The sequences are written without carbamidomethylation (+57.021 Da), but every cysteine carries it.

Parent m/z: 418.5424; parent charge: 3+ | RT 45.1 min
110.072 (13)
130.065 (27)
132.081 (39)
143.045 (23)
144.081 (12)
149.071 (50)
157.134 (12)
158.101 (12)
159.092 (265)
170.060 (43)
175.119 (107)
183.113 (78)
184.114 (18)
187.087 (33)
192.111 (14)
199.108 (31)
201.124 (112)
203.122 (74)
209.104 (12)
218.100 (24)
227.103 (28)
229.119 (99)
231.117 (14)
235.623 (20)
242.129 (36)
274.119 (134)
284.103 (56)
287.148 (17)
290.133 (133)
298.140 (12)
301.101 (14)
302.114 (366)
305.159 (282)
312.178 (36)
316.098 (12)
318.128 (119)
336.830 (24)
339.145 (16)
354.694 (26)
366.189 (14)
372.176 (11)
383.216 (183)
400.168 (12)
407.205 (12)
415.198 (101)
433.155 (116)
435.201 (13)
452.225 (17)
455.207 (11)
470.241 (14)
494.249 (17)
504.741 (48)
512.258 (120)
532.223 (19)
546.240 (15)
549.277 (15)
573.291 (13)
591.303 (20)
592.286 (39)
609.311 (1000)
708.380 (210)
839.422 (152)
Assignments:
y1 175.119
y2 312.178
y3 383.216
y3^2 192.111
y4 512.258
y5 609.311
y5^2 305.159
y6 708.380
y6^2 354.694
y7 839.422
b2 229.119
b3 415.198
b4 546.240
y3-17 366.189
y4-18 494.249
y5-18 591.303
y5-17 592.286
y8-17^2 504.741
a2 201.124
int PE-28 199.108
int MV-28 203.122
int AH 209.104
int PE 227.103
int MV 231.117
int DW-28 274.119
int WM-28 290.133
int PEA 298.140
int DW 302.114
int WM 318.128
int DWM 433.155
int PEAH 435.201
int DWMV 532.223
immonium H 110.072
immonium W 159.092
Interpretation: IDWMVPEAHR
Probability: 99%
PTMs: none | Formula: C56H84N16O15S | Monoisotopic mass: 1252.6023 Da | Intensity explained: 85% | Bonds covered: 8 of 9 | Protein: Semaphorin-4F (SEMA4F, O95754) | Order not fixed by the main ion series: I1-D2

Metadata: Species of origin: Homo sapiens. The peptides result from digestion with trypsin. Fragmentation technique: HCD.